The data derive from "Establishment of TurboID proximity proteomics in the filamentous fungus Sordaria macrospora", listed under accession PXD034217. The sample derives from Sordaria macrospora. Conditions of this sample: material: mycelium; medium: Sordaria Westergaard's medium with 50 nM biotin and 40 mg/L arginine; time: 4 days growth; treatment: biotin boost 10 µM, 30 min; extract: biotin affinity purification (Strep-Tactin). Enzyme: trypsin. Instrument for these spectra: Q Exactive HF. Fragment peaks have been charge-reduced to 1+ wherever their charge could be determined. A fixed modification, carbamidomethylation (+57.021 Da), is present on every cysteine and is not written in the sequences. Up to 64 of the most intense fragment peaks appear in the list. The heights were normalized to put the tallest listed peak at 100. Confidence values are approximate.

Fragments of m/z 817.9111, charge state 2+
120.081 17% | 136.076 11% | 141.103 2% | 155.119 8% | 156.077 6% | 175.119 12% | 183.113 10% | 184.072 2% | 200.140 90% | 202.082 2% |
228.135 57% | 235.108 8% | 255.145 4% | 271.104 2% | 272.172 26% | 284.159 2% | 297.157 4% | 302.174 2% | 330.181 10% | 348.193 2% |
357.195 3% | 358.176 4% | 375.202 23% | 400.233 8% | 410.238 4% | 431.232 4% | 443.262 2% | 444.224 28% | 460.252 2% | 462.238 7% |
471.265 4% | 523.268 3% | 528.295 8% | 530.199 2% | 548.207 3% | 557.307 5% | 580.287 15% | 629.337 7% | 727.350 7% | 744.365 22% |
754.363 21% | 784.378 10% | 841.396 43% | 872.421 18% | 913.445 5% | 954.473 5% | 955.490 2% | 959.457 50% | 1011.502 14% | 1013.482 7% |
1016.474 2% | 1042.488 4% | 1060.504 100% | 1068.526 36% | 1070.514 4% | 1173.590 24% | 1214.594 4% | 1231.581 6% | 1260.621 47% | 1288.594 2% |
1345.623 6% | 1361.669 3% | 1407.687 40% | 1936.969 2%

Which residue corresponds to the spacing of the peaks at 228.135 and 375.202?
Gap 147.067: phenylalanine (F), residue mass 147.068.

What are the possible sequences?
NIFSITSQS[Formyl]TGAQPR - 90%

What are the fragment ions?
y1 = 175.119, y2 = 272.172, y3 = 400.233, y4 = 471.265, y5 = 528.295, y6 = 629.337, y7 = 744.365, y8 = 872.421, y9 = 959.457, y10 = 1060.504, y11 = 1173.590, y12 = 1260.621, y13 = 1407.687, b2 = 228.135, b3 = 375.202, b4 = 462.238, y2-NH3 = 255.145, y10-H2O = 1042.488, b3-H2O = 357.195, b3-NH3 = 358.176, b4-H2O = 444.224, b5-H2O = 557.307, a2 = 200.140, internal FS = 235.108, internal SIT-H2O = 284.159, internal AQP = 297.157, internal SIT = 302.174, internal IFS-H2O = 330.181, internal IFS = 348.193, F immonium = 120.081